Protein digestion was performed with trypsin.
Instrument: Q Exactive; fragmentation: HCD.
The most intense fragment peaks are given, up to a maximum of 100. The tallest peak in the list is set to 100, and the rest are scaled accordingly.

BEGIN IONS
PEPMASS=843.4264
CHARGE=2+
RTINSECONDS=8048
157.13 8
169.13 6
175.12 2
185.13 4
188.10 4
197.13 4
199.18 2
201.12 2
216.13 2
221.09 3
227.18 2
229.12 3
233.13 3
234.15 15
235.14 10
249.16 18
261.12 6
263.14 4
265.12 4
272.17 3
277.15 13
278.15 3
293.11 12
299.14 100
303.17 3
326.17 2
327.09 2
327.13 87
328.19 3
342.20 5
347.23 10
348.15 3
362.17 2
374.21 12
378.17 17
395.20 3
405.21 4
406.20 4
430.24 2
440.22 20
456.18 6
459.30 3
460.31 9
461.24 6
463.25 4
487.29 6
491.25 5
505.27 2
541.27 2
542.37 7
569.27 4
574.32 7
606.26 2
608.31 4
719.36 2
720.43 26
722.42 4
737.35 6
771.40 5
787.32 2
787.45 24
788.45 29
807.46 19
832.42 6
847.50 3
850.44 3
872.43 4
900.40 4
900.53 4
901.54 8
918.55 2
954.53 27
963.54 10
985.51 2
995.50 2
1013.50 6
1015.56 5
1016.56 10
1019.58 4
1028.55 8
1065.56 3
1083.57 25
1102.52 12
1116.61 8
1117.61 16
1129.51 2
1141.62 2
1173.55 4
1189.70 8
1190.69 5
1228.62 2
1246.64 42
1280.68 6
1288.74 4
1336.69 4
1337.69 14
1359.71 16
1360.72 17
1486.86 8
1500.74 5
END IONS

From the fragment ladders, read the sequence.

The neutral mass calculated from the precursor m/z 843.4264 and charge 2+ is 1684.838 Da.

y series, C-terminal residue first, counted from water plus a proton (19.018):
y2 234.15: +215.13 = a mass that would fit K + S
y3 347.23: +113.08 = L/I
y4 460.31: +113.08 = L/I
y6 720.43: +260.12 = a mass that would fit L/I + M(+15.99), or P + Y
y7 807.46: +87.03 = S
y8 954.53: +147.07 = F
y9 1083.57: +129.04 = E
y10 1246.64: +163.07 = Y
y11 1359.71: +113.07 = L/I
Spacing between the final y ion and MH+: 326.14 = possibly Y + Y

Stepping through the b ions from the N-terminus, beginning from a proton (1.007):
b2 327.13: +326.12 = possibly Y + Y
b3 440.22: +113.09 = L/I

Partial sequence: <gap 326.12>LYEFS<gap 260.12>LL<gap 215.13>. L stands for leucine or isoleucine, which have the same mass.

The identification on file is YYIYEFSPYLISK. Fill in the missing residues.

326.12 = YY (calculated 326.127)
260.12 = PY (calculated 260.116)
215.13 = SK (calculated 215.127)
Its calculated mass is 1684.839 Da, and the precursor gives 1684.838.

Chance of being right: 99%
Fragment ions: internal LI-CO at 199.18, internal IS at 201.12, y2-H2O at 216.13, internal LI at 227.18, internal PY-CO at 233.13, y2 at 234.15, internal YI-CO at 249.16, internal PY at 261.12, internal YE-CO at 265.12, internal YI at 277.15, internal YE at 293.11, a2 at 299.14, b2 at 327.13, y3 at 347.23, internal SPY at 348.15, internal PYL at 374.21, internal IYE at 406.20, b3 at 440.22, y4 at 460.31, internal SPYL at 461.24, internal PYLI at 487.29, internal PYLIS at 574.32, y6 at 720.43, y7 at 807.46, y8 at 954.53, y9-H2O at 1065.56, y9 at 1083.57, y10-H2O at 1228.62, y10 at 1246.64, y11 at 1359.71, y11 13C at 1360.72
Looks chimeric with: ALYGYTDIPIFGTPR [z=2] - y1 at 175.12, b2 at 185.13, b4 at 405.21, y4 at 430.24, y7 at 787.45, y8 at 900.53, y9 at 1015.56, y10 at 1116.61, y12 at 1336.69